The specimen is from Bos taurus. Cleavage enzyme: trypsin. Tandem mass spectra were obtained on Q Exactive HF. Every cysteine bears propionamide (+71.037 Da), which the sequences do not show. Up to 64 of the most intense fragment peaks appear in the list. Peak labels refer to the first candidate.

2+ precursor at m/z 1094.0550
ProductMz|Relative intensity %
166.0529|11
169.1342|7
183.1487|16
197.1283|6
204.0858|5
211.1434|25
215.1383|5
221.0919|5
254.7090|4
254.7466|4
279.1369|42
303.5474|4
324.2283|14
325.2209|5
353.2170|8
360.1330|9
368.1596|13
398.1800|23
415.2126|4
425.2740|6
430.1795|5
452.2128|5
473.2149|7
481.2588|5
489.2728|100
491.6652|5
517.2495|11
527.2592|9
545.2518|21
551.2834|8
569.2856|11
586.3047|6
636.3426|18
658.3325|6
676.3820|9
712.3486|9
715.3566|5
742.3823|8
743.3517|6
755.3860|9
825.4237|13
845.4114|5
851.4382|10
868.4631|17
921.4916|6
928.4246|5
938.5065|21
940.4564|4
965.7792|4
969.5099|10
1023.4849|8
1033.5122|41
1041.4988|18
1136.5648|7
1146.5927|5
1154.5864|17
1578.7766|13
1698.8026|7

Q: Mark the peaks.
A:
mz,ion
166.0529,y1
279.1369,y2
489.2728,y4
636.3426,y5
1033.5122,y8
1146.5927,y9
569.2856,b6
928.4246,b9
1041.4988,b10
1154.5864,b11
1698.8026,b15
215.1383,y2-CH4SO
425.2740,y4-CH4SO
452.2128,b5-H2O
551.2834,b6-H2O
1023.4849,b10-H2O
1136.5648,b11-H2O
169.1342,internal PV-CO
183.1487,internal IP-CO
197.1283,internal PV
211.1434,internal IP
324.2283,internal IIP
353.2170,internal PVGV
360.1330,internal CGQ
398.1800,internal PWN
473.2149,internal CGQI
545.2518,internal PWNF
755.3860,internal PWNFPL

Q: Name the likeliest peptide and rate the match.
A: SEPVGVCGQIIPWNFPLLM[+15.9949] (confidence 99%)

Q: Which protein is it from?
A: Aldehyde dehydrogenase 1A1 (ALDH1A1, P48644), residues 157 to 175.

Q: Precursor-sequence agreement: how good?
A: The theoretical value, m/z 1094.0525, yields a relative error of +2.3 ppm.

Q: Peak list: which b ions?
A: b6, b9, b10, b11 and b15.

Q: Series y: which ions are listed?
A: y1, y2, y4, y5, y8 and y9.